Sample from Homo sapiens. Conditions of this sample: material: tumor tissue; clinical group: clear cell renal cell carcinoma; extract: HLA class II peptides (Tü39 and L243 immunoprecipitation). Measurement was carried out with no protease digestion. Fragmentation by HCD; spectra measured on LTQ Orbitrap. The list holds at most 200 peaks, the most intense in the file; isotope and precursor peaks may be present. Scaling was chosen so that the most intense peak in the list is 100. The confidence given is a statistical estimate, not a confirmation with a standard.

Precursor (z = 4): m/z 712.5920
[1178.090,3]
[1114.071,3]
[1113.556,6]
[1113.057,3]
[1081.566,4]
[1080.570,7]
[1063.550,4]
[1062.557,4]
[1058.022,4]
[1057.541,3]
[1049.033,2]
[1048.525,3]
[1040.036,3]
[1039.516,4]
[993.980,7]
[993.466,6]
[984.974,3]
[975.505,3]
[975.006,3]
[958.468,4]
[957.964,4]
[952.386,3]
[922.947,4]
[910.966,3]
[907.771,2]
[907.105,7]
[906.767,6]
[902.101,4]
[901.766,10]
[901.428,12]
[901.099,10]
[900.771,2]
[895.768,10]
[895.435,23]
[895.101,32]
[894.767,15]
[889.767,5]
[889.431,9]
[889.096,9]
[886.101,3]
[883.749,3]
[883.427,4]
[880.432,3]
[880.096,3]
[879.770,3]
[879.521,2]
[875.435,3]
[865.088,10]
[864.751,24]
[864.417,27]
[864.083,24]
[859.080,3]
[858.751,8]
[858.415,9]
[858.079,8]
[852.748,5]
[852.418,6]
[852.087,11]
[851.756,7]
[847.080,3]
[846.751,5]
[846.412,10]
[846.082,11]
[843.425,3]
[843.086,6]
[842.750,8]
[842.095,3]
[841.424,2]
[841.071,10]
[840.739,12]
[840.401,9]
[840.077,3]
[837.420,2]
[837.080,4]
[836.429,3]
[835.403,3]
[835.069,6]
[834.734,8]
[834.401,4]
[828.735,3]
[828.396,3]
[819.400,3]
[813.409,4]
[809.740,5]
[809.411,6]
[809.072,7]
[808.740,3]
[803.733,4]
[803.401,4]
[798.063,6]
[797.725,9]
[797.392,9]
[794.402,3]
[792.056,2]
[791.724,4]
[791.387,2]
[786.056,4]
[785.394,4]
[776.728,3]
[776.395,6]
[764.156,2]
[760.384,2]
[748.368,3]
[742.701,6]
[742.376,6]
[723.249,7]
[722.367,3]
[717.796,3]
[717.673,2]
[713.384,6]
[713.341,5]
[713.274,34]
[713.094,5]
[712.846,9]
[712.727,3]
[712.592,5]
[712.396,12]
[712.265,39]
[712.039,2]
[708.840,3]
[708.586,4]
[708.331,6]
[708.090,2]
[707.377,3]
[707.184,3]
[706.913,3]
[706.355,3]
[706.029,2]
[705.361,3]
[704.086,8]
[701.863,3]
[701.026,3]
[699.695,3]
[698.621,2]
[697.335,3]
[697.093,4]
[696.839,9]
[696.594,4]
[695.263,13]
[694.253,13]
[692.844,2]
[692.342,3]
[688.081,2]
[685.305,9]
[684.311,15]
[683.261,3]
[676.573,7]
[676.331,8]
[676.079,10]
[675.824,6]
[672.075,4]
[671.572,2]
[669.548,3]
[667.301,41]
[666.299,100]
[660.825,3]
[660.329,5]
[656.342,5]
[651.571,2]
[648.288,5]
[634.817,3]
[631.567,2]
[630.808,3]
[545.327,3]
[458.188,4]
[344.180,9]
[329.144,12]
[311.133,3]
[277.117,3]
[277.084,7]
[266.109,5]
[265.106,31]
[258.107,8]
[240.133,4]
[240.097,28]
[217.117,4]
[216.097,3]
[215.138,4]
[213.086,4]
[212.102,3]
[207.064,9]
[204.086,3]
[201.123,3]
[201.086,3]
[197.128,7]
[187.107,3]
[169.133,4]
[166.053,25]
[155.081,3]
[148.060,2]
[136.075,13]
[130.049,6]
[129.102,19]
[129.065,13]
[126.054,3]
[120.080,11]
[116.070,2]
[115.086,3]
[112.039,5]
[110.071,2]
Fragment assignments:
166.05: y_1+
723.25: y_6+
952.39: y_8+
957.96: y_16++
705.36: y_18+++
748.37: y_19+++
797.39: y_20+++
840.40: y_21+++
864.08: y_22+++
906.77: y_23+++
130.05: b_1+
258.11: b_2+
329.14: b_3+
458.19: b_4+
808.74: b_21+++
851.76: b_22+++
894.77: b_23+++
277.08: y_2-H2O+
984.97: y_17-NH3++
1048.53: y_18-H2O++
240.10: b_2-H2O+
311.13: b_3-H2O+
875.44: b_15-H2O++
696.59: precursor-CH4SO++++
708.09: precursor-H2O++++
708.33: precursor-NH3++++
712.59: precursor++++
110.07: immonium H
120.08: immonium F
696.84: precursor-CH4SO++++ M+1
697.09: precursor-CH4SO++++ M+2
708.59: precursor-NH3++++ M+1
708.84: precursor-NH3++++ M+2
712.85: precursor++++ M+1
713.09: precursor++++ M+2
713.34: precursor++++ M+3
797.73: y_20+++ M+1
798.06: y_20+++ M+2
809.07: b_21+++ M+1
809.41: b_21+++ M+2
809.74: b_21+++ M+3
840.74: y_21+++ M+1
841.07: y_21+++ M+2
852.09: b_22+++ M+1
852.42: b_22+++ M+2
852.75: b_22+++ M+3
864.42: y_22+++ M+1
864.75: y_22+++ M+2
865.09: y_22+++ M+3
895.10: b_23+++ M+1
895.44: b_23+++ M+2
895.77: b_23+++ M+3
907.11: y_23+++ M+1
958.47: y_16++ M+1
1049.03: y_18-H2O++ M+1
Putative peptide: (+42.01)-SQAEFEKAAEEVRHLKTKPSDEEM(+15.99) [0.99]
Mods: acetylation on the N-terminus and oxidation on M24 | Formula: C120H191N33O45S | Bond coverage: 12 of 23 | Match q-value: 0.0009 | Taxon: Homo sapiens | Neutral mass: 2846.339 Da | Stretches of unproven order: K7-A8, A9-K16, T17-K18, P19-D21